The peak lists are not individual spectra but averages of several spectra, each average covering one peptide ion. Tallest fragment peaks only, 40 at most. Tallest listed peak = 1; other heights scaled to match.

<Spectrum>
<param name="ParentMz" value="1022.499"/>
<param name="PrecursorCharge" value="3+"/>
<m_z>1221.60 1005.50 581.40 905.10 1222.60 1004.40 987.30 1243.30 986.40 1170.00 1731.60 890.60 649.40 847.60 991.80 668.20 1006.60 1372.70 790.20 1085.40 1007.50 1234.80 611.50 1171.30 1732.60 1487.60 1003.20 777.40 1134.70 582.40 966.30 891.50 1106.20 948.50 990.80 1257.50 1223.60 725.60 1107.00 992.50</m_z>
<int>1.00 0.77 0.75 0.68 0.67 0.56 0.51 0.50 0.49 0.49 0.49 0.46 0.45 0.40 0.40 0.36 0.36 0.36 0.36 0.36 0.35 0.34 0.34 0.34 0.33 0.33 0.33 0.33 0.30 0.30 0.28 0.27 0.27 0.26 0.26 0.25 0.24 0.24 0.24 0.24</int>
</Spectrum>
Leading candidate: Q[-17.0265]LENLEQQKYDDEDISEDIKFLLEK (0.99)
PTMs: cyclisation to pyroglutamate on Q1
Theoretical neutral mass: 3064.4765 Da
Bond coverage: 13 of 24
Order not shown by the fragments: Q1-L5, E6-K9, F21-K25
Labelled peaks:
- b5, 581.40
- b5 M+1, 582.40
- y10 2+, 611.50
- y5, 649.40
- y12 2+, 725.60
- y6, 777.40
- y13 2+, 790.20
- y14 2+, 847.60
- y7, 890.60
- y7 M+1, 891.50
- y15 2+ or y22 3+, 905.10
- b8-H2O, 948.50
- b8 or b16 2+, 966.30
- y16 2+, 986.40
- y8, 1005.50
- y8 M+1, 1006.60
- y9, 1134.70
- y10, 1221.60
- y10 M+1, 1222.60
- y20 2+, 1243.30
- b10, 1257.50
- b11, 1372.70
- b12, 1487.60
- b14, 1731.60
- b14 M+1, 1732.60

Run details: Origin (species): Rattus norvegicus. Precursors were fragmented using CID. Fragment masses are of low resolution, good to about 0.5 m/z.